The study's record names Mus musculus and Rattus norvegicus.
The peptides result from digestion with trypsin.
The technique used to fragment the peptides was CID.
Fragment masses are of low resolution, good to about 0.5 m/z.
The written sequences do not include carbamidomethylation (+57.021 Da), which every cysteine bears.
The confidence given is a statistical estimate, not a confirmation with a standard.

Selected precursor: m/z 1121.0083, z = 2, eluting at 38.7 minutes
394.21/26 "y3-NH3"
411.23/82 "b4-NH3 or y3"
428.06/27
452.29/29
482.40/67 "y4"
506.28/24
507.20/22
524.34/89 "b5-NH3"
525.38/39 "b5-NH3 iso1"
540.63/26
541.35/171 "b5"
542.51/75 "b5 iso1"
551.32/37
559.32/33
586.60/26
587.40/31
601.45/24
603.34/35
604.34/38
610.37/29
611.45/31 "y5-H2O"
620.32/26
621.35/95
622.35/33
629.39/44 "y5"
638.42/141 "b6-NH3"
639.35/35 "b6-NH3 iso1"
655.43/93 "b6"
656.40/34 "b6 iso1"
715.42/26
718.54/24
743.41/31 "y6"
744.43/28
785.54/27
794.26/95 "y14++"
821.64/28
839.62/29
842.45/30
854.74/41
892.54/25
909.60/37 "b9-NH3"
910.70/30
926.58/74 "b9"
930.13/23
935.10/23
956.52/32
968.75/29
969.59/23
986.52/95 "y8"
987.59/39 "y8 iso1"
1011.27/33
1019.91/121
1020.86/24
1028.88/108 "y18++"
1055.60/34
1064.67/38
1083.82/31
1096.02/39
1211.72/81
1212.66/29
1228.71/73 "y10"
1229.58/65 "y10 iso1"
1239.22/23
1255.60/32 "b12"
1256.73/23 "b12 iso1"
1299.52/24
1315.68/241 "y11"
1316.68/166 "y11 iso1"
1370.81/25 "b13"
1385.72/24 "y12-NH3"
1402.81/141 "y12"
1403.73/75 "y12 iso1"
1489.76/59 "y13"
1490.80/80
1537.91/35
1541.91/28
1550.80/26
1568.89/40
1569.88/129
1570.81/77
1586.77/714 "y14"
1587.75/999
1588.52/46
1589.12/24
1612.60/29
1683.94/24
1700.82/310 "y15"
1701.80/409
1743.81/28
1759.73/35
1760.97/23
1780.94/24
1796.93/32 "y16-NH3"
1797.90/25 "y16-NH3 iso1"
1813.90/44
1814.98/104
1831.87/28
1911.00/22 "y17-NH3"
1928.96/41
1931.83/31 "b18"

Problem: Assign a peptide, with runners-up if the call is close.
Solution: NAQNINPSSSQNS(fo)QNFATYK
Certainty: highly likely
Lower-ranked matches: -

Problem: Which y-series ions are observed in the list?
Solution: y4, y5, y6, y8, y10, y11, y12, y13, y14, y15 and y18.

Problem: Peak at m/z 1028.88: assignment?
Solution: m/z 1028.88 is labelled y18++, which refers to the last 18 residues (QNINPSSSQNSQNFATYK), charge 2+.